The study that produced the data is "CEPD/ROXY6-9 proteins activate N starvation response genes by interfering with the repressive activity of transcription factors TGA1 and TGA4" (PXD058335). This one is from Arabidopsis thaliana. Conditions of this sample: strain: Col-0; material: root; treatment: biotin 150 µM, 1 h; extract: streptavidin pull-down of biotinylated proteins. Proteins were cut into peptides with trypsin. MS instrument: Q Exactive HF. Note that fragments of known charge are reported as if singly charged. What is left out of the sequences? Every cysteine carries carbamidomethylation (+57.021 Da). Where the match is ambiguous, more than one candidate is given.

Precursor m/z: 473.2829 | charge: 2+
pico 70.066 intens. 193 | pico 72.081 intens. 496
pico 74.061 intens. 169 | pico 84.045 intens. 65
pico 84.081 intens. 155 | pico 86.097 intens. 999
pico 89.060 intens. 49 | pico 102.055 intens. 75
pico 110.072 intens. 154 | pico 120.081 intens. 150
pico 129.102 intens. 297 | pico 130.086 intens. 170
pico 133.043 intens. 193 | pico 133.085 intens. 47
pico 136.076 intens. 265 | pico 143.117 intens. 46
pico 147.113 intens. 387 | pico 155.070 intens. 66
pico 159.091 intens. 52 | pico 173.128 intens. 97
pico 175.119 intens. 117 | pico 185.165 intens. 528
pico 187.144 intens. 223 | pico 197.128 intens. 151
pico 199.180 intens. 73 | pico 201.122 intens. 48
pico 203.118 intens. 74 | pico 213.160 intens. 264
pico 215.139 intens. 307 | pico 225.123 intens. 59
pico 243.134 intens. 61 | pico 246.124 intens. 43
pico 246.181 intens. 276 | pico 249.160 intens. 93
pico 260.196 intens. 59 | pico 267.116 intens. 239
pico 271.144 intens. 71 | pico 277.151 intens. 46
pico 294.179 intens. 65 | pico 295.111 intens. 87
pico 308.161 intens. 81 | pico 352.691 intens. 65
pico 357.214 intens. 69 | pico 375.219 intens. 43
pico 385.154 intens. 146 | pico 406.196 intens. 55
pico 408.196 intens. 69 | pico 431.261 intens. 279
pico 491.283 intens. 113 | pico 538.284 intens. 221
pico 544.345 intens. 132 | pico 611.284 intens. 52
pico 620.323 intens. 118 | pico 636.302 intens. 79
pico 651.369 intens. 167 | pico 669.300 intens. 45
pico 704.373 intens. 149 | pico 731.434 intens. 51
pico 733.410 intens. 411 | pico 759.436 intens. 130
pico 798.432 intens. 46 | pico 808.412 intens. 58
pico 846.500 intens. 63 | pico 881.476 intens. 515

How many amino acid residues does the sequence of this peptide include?
Residue count: 9.

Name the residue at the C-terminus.
K (lysine).

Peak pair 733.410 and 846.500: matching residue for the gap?
The gap amounts to 113.090; the matching residue is leucine or isoleucine (L/I) at residue mass 113.084.

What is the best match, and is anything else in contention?
VLLESLGSK
Estimated confidence: firm

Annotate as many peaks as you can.
86.10  L/I immonium
185.17  a2
72.08  V immonium
733.41  y7
147.11  y1
129.10  y1-H2O
213.16  b2
130.09  y1-NH3
84.08  K-NH3 immonium
620.32  y6
491.28  y5
102.06  E immonium
84.05  E-H2O immonium
846.50  y8

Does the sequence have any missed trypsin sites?
The peptide contains none.

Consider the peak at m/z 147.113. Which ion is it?
Identity of m/z 147.113: y1 - the last residue (K), charge 1+.